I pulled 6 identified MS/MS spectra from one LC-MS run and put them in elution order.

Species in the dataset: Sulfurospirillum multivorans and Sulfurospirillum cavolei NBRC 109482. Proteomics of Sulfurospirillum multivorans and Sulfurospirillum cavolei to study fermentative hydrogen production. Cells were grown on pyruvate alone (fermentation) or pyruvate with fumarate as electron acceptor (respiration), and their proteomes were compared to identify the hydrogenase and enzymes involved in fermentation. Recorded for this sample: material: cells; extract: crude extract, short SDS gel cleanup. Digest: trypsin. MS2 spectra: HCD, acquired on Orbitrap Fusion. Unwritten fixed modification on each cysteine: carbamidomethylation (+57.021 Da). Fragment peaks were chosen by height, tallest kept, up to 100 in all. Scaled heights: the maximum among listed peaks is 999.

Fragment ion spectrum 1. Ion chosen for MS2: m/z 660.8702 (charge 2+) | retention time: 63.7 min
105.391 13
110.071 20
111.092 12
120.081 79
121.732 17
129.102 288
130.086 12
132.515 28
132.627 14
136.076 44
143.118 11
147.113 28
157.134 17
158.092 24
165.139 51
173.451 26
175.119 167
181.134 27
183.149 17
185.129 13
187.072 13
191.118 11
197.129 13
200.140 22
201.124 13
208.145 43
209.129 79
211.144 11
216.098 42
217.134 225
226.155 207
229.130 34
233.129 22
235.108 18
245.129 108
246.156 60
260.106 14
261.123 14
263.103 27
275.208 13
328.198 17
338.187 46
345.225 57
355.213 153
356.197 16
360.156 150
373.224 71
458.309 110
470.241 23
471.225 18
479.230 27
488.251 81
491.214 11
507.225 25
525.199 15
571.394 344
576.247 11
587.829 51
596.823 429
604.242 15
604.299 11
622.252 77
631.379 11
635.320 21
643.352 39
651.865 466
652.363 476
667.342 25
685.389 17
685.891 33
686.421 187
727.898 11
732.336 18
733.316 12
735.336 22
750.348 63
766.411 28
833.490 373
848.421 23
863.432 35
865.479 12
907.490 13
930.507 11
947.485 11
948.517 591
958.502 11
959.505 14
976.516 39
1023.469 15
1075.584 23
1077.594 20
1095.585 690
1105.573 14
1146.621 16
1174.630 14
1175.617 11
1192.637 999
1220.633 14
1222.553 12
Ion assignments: 175.12 y1, 246.16 y2, 345.23 y3, 458.31 y4, 571.39 y5, 686.42 y6, 833.49 y7, 948.52 y8, 1095.59 y9, 1192.64 y10, 596.82 y10^2, 226.16 b2, 373.22 b3, 488.25 b4, 635.32 b5, 750.35 b6, 863.43 b7, 976.52 b8, 1075.58 b9, 1146.62 b10, 158.09 y1-NH3, 229.13 y2-NH3, 328.20 y3-NH3, 930.51 y8-H2O, 1174.63 y10-H2O, 1175.62 y10-NH3, 208.15 b2-H2O, 209.13 b2-NH3, 355.21 b3-H2O, 356.20 b3-NH3, 470.24 b4-H2O, 471.23 b4-NH3, 732.34 b6-H2O, 733.32 b6-NH3, 958.50 b8-H2O, 651.87 parent-H2O^2, 652.36 parent-NH3^2, 217.13 internal PF-CO, 235.11 internal FD-CO, 245.13 internal PF, 263.10 internal FD, 360.16 internal PFD, 491.21 internal DFDI, 507.23 internal PFDF, 525.20 internal FDFD, 622.25 internal PFDFD, 735.34 internal PFDFDI, 120.08 imm(F)
First choice: KPFDFDILVAR
Confidence: very strong
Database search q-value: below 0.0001
Residues the ladder does not order: none

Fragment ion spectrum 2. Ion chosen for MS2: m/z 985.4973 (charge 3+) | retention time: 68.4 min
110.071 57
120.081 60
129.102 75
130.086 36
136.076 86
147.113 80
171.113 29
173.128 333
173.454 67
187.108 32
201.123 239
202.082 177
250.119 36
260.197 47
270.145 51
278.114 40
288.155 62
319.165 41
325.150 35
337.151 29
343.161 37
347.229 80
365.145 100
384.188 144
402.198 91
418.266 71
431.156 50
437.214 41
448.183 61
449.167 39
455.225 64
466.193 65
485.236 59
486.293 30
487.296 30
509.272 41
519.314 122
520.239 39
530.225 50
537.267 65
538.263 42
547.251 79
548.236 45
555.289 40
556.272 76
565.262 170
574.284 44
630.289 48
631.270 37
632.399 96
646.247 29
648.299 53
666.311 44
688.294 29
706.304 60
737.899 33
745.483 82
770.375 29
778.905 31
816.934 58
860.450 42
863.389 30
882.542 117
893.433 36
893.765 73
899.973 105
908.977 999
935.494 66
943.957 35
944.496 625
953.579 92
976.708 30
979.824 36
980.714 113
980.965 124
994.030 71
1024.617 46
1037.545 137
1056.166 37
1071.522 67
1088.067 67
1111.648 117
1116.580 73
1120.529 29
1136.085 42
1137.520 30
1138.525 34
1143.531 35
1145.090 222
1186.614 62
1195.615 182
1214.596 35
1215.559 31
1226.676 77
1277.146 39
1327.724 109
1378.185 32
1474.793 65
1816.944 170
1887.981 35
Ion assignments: 147.11 y1, 260.20 y2, 347.23 y3, 418.27 y4, 519.31 y5, 632.40 y6, 745.48 y7, 882.54 y8, 953.58 y9, 1024.62 y10, 1111.65 y11, 1226.68 y12, 1327.72 y13, 1474.79 y14, 737.90 y14^2, 816.93 y16^2, 860.45 y17^2, 1816.94 y18, 908.98 y18^2, 1887.98 y19, 944.50 y19^2, 994.03 y20^2, 1037.55 y21^2, 1088.07 y22^2, 1116.58 y23^2, 1145.09 y24^2, 1195.62 y25^2, 1277.15 y26^2, 201.12 b2, 288.16 b3, 402.20 b4, 565.26 b5, 666.31 b6, 129.10 y1-H2O, 130.09 y1-NH3, 899.97 y18-H2O^2, 935.49 y19-H2O^2, 1136.09 y24-H2O^2, 1186.61 y25-H2O^2, 270.15 b3-H2O, 384.19 b4-H2O, 547.25 b5-H2O, 548.24 b5-NH3, 648.30 b6-H2O, 706.30 b7-NH3, 863.39 b9-H2O, 1120.53 b12-H2O, 173.13 a2, 537.27 a5, 979.82 parent-NH3^3, 171.11 internal VA, 187.11 internal VS, 202.08 internal SN, 250.12 internal NY-CO, 278.11 internal NY, 343.16 internal PSGT, 365.15 internal SNY, 466.19 internal SNYT, 110.07 imm(H), 120.08 imm(F), 136.08 imm(Y)
First choice: TVSNYTGGTSVAPSGTFTDSAAHLLTASLK
Confidence: very strong
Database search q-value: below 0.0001
Residues the ladder does not order: T1-V2, G15-T16

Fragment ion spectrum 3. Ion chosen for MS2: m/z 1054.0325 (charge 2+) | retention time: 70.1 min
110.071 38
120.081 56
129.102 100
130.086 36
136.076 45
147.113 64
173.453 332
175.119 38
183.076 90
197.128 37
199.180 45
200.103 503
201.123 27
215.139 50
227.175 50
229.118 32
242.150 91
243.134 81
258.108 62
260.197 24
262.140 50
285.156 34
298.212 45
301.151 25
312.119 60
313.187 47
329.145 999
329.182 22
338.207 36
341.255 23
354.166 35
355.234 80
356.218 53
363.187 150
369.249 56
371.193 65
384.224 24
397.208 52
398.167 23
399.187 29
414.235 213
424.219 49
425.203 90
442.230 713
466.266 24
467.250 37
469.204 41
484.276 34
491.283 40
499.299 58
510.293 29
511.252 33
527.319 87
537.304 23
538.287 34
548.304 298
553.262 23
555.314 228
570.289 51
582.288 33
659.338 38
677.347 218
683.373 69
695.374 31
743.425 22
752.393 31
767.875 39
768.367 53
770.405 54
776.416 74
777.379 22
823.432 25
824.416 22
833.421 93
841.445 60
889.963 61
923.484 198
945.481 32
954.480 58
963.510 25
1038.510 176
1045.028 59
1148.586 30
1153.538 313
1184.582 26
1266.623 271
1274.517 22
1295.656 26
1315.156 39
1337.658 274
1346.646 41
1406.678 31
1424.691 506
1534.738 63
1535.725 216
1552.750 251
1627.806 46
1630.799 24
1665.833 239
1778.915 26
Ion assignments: 147.11 y1, 262.14 y2, 363.19 y3, 491.28 y4, 548.30 y5, 677.35 y6, 776.42 y7, 923.48 y8, 1038.51 y9, 1153.54 y10, 1266.62 y11, 1337.66 y12, 1424.69 y13, 1552.75 y14, 1665.83 y15, 833.42 y15^2, 1778.92 y16, 889.96 y16^2, 954.48 y17^2, 200.10 b2, 329.15 b3, 442.23 b4, 555.31 b5, 683.37 b6, 770.41 b7, 841.45 b8, 1184.58 b11, 129.10 y1-H2O, 130.09 y1-NH3, 659.34 y6-H2O, 1406.68 y13-H2O, 1534.74 y14-H2O, 1535.73 y14-NH3, 767.88 y14-H2O^2, 768.37 y14-NH3^2, 945.48 y17-H2O^2, 183.08 b2-NH3, 312.12 b3-NH3, 424.22 b4-H2O, 425.20 b4-NH3, 537.30 b5-H2O, 538.29 b5-NH3, 752.39 b7-H2O, 823.43 b8-H2O, 824.42 b8-NH3, 301.15 a3, 414.24 a4, 527.32 a5, 1045.03 parent-H2O^2, 199.18 internal II-CO, 201.12 internal ID-CO, 215.14 internal EI-CO, 227.18 internal II, 229.12 internal ID, 242.15 internal IQ, 243.13 internal EI, 258.11 internal QE, 329.18 internal IQS, 338.21 internal EII-H2O, 355.23 internal IIQ, 356.22 internal EII, 371.19 internal QEI, 484.28 internal QEII, 120.08 imm(F)
First choice: AQEIIQSAIDDFVEGKTDK
Confidence: very strong
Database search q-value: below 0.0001
Residues the ladder does not order: A1-Q2

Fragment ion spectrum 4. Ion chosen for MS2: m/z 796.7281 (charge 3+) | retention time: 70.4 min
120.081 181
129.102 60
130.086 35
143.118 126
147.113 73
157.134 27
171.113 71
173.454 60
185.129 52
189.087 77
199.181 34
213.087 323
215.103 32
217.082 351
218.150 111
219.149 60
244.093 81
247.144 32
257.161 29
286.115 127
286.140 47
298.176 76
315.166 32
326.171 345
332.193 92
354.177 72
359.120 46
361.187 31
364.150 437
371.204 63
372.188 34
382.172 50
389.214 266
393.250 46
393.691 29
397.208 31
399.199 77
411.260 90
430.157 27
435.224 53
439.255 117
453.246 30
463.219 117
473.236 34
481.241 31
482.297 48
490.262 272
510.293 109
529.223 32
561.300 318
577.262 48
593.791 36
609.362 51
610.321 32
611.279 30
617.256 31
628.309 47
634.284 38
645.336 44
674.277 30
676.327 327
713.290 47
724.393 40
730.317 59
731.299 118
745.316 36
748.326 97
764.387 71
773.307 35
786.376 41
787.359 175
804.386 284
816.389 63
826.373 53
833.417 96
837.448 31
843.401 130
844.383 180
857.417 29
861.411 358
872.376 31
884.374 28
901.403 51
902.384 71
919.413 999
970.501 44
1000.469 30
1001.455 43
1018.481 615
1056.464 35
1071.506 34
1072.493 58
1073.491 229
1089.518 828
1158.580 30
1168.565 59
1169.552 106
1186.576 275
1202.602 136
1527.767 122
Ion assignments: 147.11 y1, 218.15 y2, 332.19 y3, 389.21 y4, 490.26 y5, 561.30 y6, 676.33 y7, 804.39 y8, 919.41 y9, 1018.48 y10, 1089.52 y11, 1202.60 y12, 1527.77 y15, 764.39 y15^2, 217.08 b2, 364.15 b3, 463.22 b4, 577.26 b5, 634.28 b6, 748.33 b8, 861.41 b9, 1073.49 b11, 1186.58 b12, 129.10 y1-H2O, 130.09 y1-NH3, 315.17 y3-NH3, 371.20 y4-H2O, 372.19 y4-NH3, 473.24 y5-NH3, 786.38 y8-H2O, 787.36 y8-NH3, 393.69 y8-H2O^2, 901.40 y9-H2O, 902.38 y9-NH3, 1000.47 y10-H2O, 1001.46 y10-NH3, 1071.51 y11-H2O, 1072.49 y11-NH3, 617.26 b6-NH3, 674.28 b7-NH3, 730.32 b8-H2O, 731.30 b8-NH3, 843.40 b9-H2O, 844.38 b9-NH3, 1056.46 b11-NH3, 1168.57 b12-H2O, 1169.55 b12-NH3, 189.09 a2, 435.22 a4, 833.42 a9, 1158.58 a12, 143.12 internal GI-CO, 157.13 internal IA-CO, 171.11 internal GI, 185.13 internal IA, 213.09 internal PD, 215.10 internal VD, 219.15 internal FV-CO, 244.09 internal DQ, 247.14 internal FV, 286.12 internal NGGG, 286.14 internal AVD, 326.17 internal IPD, 359.12 internal DQD, 361.19 internal FVN, 430.16 internal DQDA, 439.26 internal IPDL, 510.29 internal PDLIA, 609.36 internal PDLIAV, 120.08 imm(F)
First choice: SEFVNGGGIPDLIAVDQDATGNAK
Confidence: very strong
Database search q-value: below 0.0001
Residues the ladder does not order: S1-E2, P10-D11

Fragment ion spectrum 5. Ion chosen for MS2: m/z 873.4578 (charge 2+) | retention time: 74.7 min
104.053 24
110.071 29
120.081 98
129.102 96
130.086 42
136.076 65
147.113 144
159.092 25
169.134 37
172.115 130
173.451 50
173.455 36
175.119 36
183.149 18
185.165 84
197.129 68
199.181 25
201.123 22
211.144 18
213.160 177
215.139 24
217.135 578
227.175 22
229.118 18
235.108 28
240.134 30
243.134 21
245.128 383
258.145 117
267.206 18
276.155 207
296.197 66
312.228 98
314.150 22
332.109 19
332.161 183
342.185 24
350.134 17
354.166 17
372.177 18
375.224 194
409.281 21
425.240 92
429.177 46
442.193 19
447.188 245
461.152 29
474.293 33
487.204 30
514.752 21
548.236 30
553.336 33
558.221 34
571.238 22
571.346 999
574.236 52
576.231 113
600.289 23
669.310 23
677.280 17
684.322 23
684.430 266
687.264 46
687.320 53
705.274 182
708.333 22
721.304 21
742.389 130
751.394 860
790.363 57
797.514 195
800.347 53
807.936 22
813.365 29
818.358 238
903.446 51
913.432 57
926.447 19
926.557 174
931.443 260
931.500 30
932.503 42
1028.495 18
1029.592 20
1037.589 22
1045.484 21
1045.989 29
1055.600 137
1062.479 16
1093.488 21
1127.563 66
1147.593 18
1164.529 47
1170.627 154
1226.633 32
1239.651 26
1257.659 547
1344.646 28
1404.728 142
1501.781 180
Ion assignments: 147.11 y1, 276.16 y2, 375.22 y3, 474.29 y4, 571.35 y5, 684.43 y6, 797.51 y7, 926.56 y8, 1055.60 y9, 1170.63 y10, 1257.66 y11, 1404.73 y12, 1501.78 y13, 751.39 y13^2, 807.94 y14^2, 342.19 b3, 1062.48 b9, 129.10 y1-H2O, 130.09 y1-NH3, 258.15 y2-H2O, 553.34 y5-H2O, 1037.59 y9-H2O, 1239.65 y11-H2O, 742.39 y13-H2O^2, 217.14 a2, 169.13 internal PV-CO, 183.15 internal IP-CO, 197.13 internal PV, 199.18 internal LL-CO, 201.12 internal VE-CO, 211.14 internal IP, 215.14 internal EL-CO, 227.18 internal LL, 229.12 internal VE, 235.11 internal FS, 243.13 internal EL, 245.13 internal PF, 296.20 internal PVV, 314.15 internal PFS-H2O, 332.11 internal SDE, 332.16 internal PFS, 350.13 internal FSD, 354.17 internal EEL-H2O, 372.18 internal EEL, 409.28 internal LPVV, 425.24 internal PVVE, 447.19 internal PFSD, 461.15 internal SDEE, 487.20 internal DEEL, 576.23 internal PFSDE, 705.27 internal PFSDEE, 104.05 imm(M), 120.08 imm(F)
First choice: MIPFSDEELLPVVEK
Confidence: very strong
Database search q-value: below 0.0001
Residues the ladder does not order: none

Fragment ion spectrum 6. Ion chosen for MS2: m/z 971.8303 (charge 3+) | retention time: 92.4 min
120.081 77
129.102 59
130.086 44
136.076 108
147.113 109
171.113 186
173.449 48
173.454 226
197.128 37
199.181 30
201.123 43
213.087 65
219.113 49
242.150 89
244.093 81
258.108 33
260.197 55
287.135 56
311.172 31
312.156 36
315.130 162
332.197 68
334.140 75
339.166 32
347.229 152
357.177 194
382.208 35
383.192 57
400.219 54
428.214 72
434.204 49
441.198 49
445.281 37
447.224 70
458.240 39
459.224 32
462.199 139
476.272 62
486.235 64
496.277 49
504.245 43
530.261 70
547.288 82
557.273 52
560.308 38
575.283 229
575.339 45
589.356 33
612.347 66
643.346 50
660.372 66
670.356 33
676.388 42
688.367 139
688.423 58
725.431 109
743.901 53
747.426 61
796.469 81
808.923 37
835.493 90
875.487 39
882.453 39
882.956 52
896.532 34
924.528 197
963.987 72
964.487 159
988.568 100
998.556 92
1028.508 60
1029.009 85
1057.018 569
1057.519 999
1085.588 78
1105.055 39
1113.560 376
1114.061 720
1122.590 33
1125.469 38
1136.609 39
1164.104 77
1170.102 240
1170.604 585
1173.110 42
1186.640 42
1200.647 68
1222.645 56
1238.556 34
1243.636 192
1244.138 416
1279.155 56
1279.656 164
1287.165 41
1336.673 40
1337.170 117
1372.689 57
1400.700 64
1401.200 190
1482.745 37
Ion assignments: 147.11 y1, 260.20 y2, 347.23 y3, 476.27 y4, 589.36 y5, 676.39 y6, 747.43 y7, 875.49 y8, 988.57 y9, 1200.65 y11, 808.92 y14^2, 882.45 y15^2, 963.99 y16^2, 1028.51 y17^2, 1057.02 y18^2, 1113.56 y19^2, 1170.10 y20^2, 1243.64 y21^2, 1279.16 y22^2, 1336.67 y23^2, 1400.70 y25^2, 171.11 b2, 242.15 b3, 357.18 b4, 428.21 b5, 575.28 b6, 688.37 b7, 129.10 y1-H2O, 130.09 y1-NH3, 1085.59 y10-H2O, 1105.06 y19-NH3^2, 339.17 b4-H2O, 557.27 b6-H2O, 670.36 b7-H2O, 400.22 a5, 547.29 a6, 660.37 a7, 244.09 internal GAD, 258.11 internal ADA, 287.14 internal QAS, 315.13 internal GADA, 332.20 internal AFL, 334.14 internal DAF, 445.28 internal AFLI, 447.22 internal DAFL, 120.08 imm(F), 136.08 imm(Y), 882.96 y15^2 13C, 964.49 y16^2 13C, 1029.01 y17^2 13C, 1057.52 y18^2 13C, 1114.06 y19^2 13C, 1170.60 y20^2 13C, 1244.14 y21^2 13C, 1279.66 y22^2 13C, 1337.17 y23^2 13C, 1401.20 y25^2 13C
First choice: IGADAFLIGEYFMREPDIQASLESIK
Confidence: very strong
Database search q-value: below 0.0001
Residues the ladder does not order: M13-E15, P16-D17